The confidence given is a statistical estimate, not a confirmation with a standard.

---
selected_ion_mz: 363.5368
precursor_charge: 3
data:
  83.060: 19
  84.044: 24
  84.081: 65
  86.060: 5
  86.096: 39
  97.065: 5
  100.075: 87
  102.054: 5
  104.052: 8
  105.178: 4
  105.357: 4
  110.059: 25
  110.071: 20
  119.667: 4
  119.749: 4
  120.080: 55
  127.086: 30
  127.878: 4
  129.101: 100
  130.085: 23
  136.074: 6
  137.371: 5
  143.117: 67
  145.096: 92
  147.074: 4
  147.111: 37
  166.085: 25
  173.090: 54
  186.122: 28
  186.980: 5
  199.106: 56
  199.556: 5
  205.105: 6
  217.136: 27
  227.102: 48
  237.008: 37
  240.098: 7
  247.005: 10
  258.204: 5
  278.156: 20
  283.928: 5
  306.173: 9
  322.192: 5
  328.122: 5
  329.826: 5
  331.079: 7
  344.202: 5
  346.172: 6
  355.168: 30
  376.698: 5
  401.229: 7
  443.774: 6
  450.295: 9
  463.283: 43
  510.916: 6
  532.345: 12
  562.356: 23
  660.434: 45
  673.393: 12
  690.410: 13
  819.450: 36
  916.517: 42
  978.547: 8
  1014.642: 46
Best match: ATPEQVGKMK
Chance of being right: 99%
Mods: none
Chemical formula: C46H81N13O15S
Precursor error: +17.4 ppm
Intensity explained: 44%
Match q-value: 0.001
From protein: X-ray repair cross-complementing protein 6 (XRCC6, P12956)
Residues: 454-463
Assigned peaks:
m/z 84.044: imm(E-H2O)
m/z 84.081: imm(K-NH3)
m/z 102.054: imm(E)
m/z 104.052: imm(M)
m/z 129.101: y1-H2O+
m/z 130.085: y1-NH3+
m/z 145.096: a2+
m/z 147.111: y1+
m/z 173.090: b2+
m/z 278.156: y2+
m/z 306.173: y8+++
m/z 355.168: int(PEQ)
m/z 401.229: y7-H2O++
m/z 463.283: y4+
m/z 562.356: y5+
m/z 673.393: y6-NH3+
m/z 690.410: y6+
m/z 819.450: y7+
m/z 916.517: y8+

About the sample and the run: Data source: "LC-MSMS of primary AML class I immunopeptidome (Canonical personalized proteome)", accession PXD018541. The sample was taken from Homo sapiens. Sample conditions: material: leukemic blasts; clinical group: acute myeloid leukemia; extract: MHC class I peptides. Protease: none. These spectra were measured on Q Exactive HF.